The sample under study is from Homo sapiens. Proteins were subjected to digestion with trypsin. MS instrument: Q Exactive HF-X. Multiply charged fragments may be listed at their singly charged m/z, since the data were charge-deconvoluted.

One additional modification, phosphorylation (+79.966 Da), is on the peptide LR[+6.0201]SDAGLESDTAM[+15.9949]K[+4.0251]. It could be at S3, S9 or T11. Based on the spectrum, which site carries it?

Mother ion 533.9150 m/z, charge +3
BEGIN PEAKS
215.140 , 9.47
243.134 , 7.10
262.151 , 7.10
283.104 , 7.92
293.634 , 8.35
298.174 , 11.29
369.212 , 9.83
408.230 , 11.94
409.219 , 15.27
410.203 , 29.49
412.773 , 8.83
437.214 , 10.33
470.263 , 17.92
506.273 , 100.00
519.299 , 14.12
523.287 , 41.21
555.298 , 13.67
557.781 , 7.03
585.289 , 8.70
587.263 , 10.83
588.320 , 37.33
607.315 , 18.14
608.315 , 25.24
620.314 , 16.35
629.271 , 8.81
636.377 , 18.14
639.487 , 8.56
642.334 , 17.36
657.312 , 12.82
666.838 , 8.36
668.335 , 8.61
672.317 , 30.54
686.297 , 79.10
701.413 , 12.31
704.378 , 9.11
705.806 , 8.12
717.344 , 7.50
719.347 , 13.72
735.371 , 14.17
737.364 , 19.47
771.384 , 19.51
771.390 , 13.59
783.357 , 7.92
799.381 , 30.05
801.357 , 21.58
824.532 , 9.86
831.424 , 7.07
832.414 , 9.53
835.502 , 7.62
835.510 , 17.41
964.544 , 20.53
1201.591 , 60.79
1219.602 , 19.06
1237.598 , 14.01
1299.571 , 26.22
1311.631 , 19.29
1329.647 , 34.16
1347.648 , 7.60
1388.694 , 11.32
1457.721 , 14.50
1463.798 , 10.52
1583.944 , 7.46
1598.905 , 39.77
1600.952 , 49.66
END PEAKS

The signal assigned to y6 at 672.317, b6 at 686.297 and b7 at 799.381 is compatible with S3 and not with S9. Evidence: y6 at 672.317, b6 at 686.297 and b7 at 799.381. Fits S3. Does not fit T11. Site: S3. Peptide: LR[+6.0201]S[+79.9663]DAGLESDTAM[+15.9949]K[+4.0251].

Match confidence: 99%
What each peak is:
298.174  y2
369.212  y3
470.263  y4
585.289  y5
672.317  y6
801.357  y7
629.271  b5
686.297  b6
799.381  b7
608.315  y6-CH4SO
737.364  y7-CH4SO
783.357  y7-H2O
1388.694  y13-H3PO4
588.320  b6-H3PO4
701.413  b7-H3PO4
771.384  a7